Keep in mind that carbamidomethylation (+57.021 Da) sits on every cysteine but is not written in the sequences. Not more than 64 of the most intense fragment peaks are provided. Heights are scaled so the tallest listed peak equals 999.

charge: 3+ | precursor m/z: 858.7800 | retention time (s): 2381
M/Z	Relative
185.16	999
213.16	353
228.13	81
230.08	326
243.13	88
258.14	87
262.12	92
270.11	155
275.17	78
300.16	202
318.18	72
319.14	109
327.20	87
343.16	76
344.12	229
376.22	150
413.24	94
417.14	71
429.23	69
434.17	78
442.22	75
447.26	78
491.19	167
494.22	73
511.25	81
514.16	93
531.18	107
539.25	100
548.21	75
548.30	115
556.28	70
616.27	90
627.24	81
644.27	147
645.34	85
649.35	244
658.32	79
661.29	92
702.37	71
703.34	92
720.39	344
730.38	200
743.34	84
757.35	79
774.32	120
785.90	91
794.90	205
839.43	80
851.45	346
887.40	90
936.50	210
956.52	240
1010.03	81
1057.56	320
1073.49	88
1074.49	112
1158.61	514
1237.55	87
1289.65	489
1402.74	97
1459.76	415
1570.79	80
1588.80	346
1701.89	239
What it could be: no confident match

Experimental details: The proteins underwent trypsin digestion. Instrument: Q Exactive HF (fragmentation by HCD).